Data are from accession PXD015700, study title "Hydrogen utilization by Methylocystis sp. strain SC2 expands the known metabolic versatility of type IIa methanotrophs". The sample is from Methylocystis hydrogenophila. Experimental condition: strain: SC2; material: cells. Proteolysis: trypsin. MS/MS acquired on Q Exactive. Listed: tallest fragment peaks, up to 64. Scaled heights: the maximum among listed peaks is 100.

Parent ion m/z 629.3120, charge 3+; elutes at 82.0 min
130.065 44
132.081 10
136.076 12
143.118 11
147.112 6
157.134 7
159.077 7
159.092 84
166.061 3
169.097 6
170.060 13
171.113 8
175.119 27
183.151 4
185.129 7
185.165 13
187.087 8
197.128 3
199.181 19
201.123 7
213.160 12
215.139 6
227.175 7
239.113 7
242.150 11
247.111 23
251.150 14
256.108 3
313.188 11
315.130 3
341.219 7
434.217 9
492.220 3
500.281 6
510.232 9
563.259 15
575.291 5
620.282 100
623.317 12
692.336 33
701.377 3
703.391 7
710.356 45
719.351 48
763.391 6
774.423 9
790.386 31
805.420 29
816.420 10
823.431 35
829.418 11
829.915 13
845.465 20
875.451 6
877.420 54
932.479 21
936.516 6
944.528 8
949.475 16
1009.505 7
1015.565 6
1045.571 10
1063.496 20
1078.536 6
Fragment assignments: 143.118 = int. AV-CO | 159.077 = int. SA | 159.092 = immonium W | 171.113 = int. AV | 175.119 = y1 | 201.123 = int. LS | 251.150 = b2 | 315.130 = int. GEQ | 434.217 = y3 | 492.220 = b5-H2O | 510.232 = b5 | 563.259 = y4 | 575.291 = b11-H2O 2+ | 620.282 = y5 | 623.317 = b6 | 692.336 = b7-H2O | 710.356 = b7 | 719.351 = y6 | 790.386 = y7 | 805.420 = b8-H2O | 823.431 = b8 | 877.420 = y8 | 1009.505 = b9 | 1063.496 = y9 | 1078.536 = b10-H2O
Peptide: LHSGDLSIWSAVGEQMR
Confidence: 0.99
Elemental formula: C81H128N24O26S
Calculated monoisotopic mass: 1884.9152 Da
Error: -0.6 ppm
Share of listed intensity explained: 61%
Cleavages seen: 12 of 16
From protein: Precorrin-4 C(11)-methyltransferase (cobM, A0ABX6EFM2)
Protein positions: 79-95